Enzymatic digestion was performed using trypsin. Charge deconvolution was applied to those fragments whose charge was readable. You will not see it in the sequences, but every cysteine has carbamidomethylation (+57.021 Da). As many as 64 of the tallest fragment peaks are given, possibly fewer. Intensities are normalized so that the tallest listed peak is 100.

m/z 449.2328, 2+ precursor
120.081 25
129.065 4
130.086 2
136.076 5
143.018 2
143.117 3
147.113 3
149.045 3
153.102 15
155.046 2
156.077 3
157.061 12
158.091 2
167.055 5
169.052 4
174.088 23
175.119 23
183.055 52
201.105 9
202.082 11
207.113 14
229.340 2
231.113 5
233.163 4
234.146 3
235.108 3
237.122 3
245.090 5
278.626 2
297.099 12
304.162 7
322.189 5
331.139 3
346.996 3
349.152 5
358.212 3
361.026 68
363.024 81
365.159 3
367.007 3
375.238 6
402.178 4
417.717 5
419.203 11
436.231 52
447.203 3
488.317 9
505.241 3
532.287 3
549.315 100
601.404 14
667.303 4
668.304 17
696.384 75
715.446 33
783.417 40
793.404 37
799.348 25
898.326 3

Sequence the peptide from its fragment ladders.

At charge 2+, a precursor m/z of 449.2328 gives a neutral mass of 896.451 Da.

Beginning at water plus a proton (19.018), read the y ions from the C-terminus:
y1 175.119: +156.101 = R
y2 322.189: +147.070 = F
y3 436.231: +114.042 = N
y4 549.315: +113.084 = L/I
y5 696.384: +147.069 = F
y6 783.417: +87.033 = S
From the final y ion to the full peptide (MH+): 114.04 = N

b series, N-terminal end first, starting from the mass of a proton (1.007):
b2 202.082: +201.075 = tentatively N + S, order unknown
b3 349.152: +147.070 = F

Result: NSFLNFR, 896.450 Da (calculated). Telling L from I takes more than these masses.

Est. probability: 99%
What each peak is:
imm. F 120.081
y1-NH3 158.091
a2 174.088
y1 175.119
b2 202.082
SF-CO internal 207.113
SF internal 235.108
y2 322.189
b3-H2O 331.139
b3 349.152
y3-NH3 419.203
y3 436.231
y4-NH3 532.287
y4 549.315
y5 696.384
y6 783.417